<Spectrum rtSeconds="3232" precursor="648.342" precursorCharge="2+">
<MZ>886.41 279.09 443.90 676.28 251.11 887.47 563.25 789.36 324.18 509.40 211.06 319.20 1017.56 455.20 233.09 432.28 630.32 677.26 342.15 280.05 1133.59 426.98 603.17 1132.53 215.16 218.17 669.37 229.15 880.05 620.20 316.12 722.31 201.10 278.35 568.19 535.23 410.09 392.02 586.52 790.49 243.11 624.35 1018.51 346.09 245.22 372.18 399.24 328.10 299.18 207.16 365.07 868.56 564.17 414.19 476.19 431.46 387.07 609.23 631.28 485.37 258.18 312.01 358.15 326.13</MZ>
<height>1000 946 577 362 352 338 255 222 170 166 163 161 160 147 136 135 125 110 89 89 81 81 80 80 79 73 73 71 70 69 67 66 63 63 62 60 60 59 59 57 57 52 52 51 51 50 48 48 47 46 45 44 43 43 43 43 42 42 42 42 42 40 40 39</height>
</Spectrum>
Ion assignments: 201.10 is y2-NH3; 218.17 is y2; 251.11 is a2; 279.09 is b2; 319.20 is y3; 392.02 is b3-H2O; 410.09 is b3; 414.19 is y4-H2O; 432.28 is y4; 443.90 is y8^2; 509.40 is y9^2; 563.25 is y5; 564.17 is y5+i; 620.20 is b5; 676.28 is y6; 677.26 is y6+i; 789.36 is y7; 790.49 is y7+i; 868.56 is y8-H2O; 886.41 is y8; 887.47 is y8+i; 1017.56 is y9; 1018.51 is y9+i; 1132.53 is y10
Sequence: YDMPIIMLTAK
Estimated probability: 0.99
PTMs: none | Formula: C59H98N12O16S2 | Bond coverage: 9 of 10 | Source protein: Transcriptional regulatory protein WalR (walR, P37478) | Residues: 72-82 | Organism: Bacillus subtilis | Measured neutral mass: 1294.669 Da | Residues whose order the peaks leave open: A10-K11

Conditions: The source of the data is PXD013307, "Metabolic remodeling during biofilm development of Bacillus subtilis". The analysed material came from Bacillus subtilis subsp. subtilis NCIB 3610 = ATCC 6051 = DSM 10. The sample: strain: NCIB 3610; material: pellicle biofilm cells; time: 28 h. Peptides were generated by digestion with trypsin. Fragmented by HCD. Low-resolution MS/MS; allow 0.5 m/z on fragment masses.